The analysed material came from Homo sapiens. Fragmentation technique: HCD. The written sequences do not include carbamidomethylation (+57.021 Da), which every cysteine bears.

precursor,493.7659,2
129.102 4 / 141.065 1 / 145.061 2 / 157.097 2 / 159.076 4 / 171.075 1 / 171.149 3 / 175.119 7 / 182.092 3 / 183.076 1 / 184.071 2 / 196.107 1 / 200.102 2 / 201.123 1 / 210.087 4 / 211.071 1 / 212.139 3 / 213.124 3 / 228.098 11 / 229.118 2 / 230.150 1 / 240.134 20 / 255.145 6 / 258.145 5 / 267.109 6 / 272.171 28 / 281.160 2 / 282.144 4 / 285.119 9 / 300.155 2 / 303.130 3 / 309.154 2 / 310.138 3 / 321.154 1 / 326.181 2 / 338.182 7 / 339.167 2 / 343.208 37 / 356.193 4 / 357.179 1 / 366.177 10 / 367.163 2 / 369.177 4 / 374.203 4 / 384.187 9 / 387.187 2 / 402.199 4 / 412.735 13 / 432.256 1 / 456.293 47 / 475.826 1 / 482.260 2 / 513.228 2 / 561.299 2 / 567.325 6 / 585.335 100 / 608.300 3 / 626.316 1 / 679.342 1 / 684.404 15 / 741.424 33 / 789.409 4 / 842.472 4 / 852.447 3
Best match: GSTGVELAPR
Confidence in the match: near certain
PTMs: none | Calculated monoisotopic mass: 985.5193 Da | Bonds covered: 8 of 9 | Order not shown by the fragments: G1-S2
Marked peaks: 129.102 -> GV-CO internal, 141.065 -> TG-H2O internal, 145.061 -> b2, 157.097 -> GV internal, 159.076 -> TG internal, 175.119 -> y1, 201.123 -> VE-CO internal, 228.098 -> b3-H2O, 229.118 -> VE internal, 240.134 -> TGV-H2O internal, 255.145 -> y2-NH3, 258.145 -> TGV internal, 272.171 -> y2, 285.119 -> b4-H2O, 303.130 -> b4, 326.181 -> y3-NH3, 343.208 -> y3, 374.203 -> a5, 384.187 -> b5-H2O, 387.187 -> TGVE internal, 402.199 -> b5, 412.735 -> y8-H2O 2+, 456.293 -> y4, 513.228 -> b6-H2O, 567.325 -> y5-H2O, 585.335 -> y5, 626.316 -> b7-H2O, 684.404 -> y6, 741.424 -> y7, 842.472 -> y8